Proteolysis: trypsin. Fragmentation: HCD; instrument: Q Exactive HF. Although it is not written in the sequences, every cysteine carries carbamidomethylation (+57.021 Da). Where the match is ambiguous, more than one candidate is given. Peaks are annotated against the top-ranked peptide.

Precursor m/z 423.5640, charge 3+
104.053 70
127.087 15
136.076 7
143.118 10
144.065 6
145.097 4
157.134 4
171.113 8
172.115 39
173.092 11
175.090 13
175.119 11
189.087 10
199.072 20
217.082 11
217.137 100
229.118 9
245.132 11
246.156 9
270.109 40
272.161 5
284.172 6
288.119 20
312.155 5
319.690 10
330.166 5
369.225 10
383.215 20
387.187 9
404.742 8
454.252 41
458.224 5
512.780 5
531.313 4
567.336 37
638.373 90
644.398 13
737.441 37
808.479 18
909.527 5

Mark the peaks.
- y1 +R, 175.119
- y2 +A, 246.156
- y3 +H, 383.215
- y4 +A, 454.252
- y5 +L, 567.336
- y5²⁺, 284.172
- y6 +A, 638.373
- y6²⁺, 319.690
- y7 +V, 737.441
- y7²⁺, 369.225
- y8 +A, 808.479
- y8²⁺, 404.742
- y9 +T, 909.527
- y10²⁺ +D, 512.780
- b2 +ML, 245.132
- a2, 217.137
- int(AV-CO), 143.118
- int(TA-CO), 145.097
- int(AV), 171.113
- int(TA), 173.092
- int(DT-CO), 189.087
- int(DT-H2O), 199.072
- int(DT), 217.082
- int(LD), 229.118
- int(DTA-H2O), 270.109
- int(TAV), 272.161
- int(DTA), 288.119
- int(LDT-H2O), 312.155
- int(LDT), 330.166
- int(DTAV), 387.187
- imm M, 104.053

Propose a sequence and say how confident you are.
MLDTAVALAHAR
Confidence: 99%

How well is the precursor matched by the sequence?
The computed m/z is 423.5642; the error is therefore -0.4 ppm.

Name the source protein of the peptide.
Glyceraldehyde-3-phosphate dehydrogenase, chromosomal (cbbGC, P50321), residues 325 to 336; it is shared, with other genes numbering 1.

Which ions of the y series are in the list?
y1, y2, y3, y4, y5, y6, y7, y8, y9 and y10.